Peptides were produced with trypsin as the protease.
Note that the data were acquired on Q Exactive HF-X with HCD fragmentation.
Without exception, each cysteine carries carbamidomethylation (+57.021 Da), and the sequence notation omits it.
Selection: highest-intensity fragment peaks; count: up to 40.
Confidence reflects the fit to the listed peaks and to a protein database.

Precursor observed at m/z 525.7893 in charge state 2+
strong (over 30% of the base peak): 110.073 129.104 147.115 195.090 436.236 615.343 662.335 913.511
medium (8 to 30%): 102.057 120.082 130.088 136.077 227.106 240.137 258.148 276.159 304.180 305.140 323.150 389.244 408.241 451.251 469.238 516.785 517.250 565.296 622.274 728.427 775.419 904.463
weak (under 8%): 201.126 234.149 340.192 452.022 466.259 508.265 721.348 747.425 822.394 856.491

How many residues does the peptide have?
It contains 9 residues.

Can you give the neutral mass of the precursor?
With 1.00728 as the proton mass, (m/z − 1.00728) × 2 = 1049.564 Da.

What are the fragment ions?
147.115 -> y1 +K, 276.159 -> y2 +E, 389.244 -> y3 +L, 615.343 -> y5 +PE, 728.427 -> y6 +I, 856.491 -> y7 +Q, 913.511 -> y8 +G, 195.090 -> b2 +HG, 323.150 -> b3 +Q, 436.236 -> b4 +I, 662.335 -> b6 +PE, 775.419 -> b7 +L, 904.463 -> b8 +E, 129.104 -> y1-H2O, 130.088 -> y1-NH3, 258.148 -> y2-H2O, 305.140 -> b3-H2O, 408.241 -> a4, 747.425 -> a7, 516.785 -> precursor-H2O++, 227.106 -> internal PE, 340.192 -> internal IPE, 469.238 -> internal PELE, 102.057 -> Imm-E, 110.073 -> Imm-H

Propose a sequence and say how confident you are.
HGQIPELEK (confidence 99%)

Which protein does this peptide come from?
Chaperone protein ClpB (clpB, A0AAW9JUB3, Carnobacterium maltaromaticum), residues 505 to 513.

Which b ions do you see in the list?
b2, b3, b4, b6, b7 and b8.